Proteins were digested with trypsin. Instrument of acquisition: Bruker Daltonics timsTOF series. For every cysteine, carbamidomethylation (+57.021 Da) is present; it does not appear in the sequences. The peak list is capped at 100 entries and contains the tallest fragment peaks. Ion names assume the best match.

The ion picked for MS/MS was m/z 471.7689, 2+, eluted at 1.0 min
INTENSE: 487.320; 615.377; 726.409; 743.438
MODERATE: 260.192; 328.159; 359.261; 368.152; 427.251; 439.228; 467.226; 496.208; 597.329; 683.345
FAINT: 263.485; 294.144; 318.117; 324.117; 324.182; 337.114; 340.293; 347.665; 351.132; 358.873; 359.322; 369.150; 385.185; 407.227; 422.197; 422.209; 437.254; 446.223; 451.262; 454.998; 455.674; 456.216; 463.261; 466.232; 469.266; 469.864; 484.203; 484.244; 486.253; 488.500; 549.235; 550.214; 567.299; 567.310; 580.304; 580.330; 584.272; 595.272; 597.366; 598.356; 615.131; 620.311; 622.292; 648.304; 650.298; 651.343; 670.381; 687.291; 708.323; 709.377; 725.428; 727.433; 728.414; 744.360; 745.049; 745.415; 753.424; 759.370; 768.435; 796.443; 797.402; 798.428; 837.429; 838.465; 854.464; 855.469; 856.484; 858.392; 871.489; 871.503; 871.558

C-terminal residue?
The residue is lysine (K).

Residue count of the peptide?
Residues: 8.

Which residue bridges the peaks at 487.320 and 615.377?
The gap comes to 128.057. The residue that fits is glutamine (Q), residue mass 128.059.

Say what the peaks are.
y2 260.192
y3 359.261
y4 487.320
y5 615.377
y6 743.438
y7 871.503
b3 328.159
b4 456.216
b5 584.272
b6 683.345
y5-NH3 598.356
y6-NH3 726.409
y7-NH3 854.464
precursor-NH3^2+ 463.261
internal-QQQV 484.244

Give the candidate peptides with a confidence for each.
AQQQQVLK
Estimated confidence: almost certain, 99%
Also possible: none